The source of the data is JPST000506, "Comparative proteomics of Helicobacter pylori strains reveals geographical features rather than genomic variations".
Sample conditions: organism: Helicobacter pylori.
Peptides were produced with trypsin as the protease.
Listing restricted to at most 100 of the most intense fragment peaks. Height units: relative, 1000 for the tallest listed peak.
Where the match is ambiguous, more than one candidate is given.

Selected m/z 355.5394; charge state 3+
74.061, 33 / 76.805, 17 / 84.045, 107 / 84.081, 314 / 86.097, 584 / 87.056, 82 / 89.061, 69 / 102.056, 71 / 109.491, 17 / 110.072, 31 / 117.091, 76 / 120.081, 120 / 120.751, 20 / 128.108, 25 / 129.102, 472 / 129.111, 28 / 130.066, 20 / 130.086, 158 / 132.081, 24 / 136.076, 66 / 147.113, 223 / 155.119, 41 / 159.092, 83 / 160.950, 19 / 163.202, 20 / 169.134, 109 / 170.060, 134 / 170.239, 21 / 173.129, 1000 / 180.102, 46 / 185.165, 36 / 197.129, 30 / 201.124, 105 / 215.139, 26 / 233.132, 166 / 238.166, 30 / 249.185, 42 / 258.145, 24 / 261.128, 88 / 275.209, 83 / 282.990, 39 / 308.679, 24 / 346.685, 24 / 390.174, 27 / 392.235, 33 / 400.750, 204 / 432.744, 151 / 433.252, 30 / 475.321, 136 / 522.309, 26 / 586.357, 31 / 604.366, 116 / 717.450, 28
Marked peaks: y1 +K (147.113), y1++ (74.061), y2 +K (275.209), y4 +SL (475.321), y4++ (238.166), y5 +E (604.366), y6 +L (717.450), y7++ +M(ox) (432.744), b2 +SL (201.124), y1-H2O (129.102), y1-NH3 (130.086), y5-H2O (586.357), y7-CH4SO++ (400.750), a2 (173.129), LM(ox)-CO internal (233.132), LM(ox) internal (261.128), imm E-H2O (84.045), imm K-NH3 (84.081), imm L/I (86.097), imm E (102.056)
Peptide candidates: {"SLM(ox)LESLKK": "firm"}
Modifications: oxidation on M3; Elemental formula: C46H85N11O15S; Monoisotopic mass: 1063.5947 Da; Precursor error: +1.5 ppm; Source protein: Putative phosphate permease HP_1491 (HP_1491, O26024); Organism: Helicobacter pylori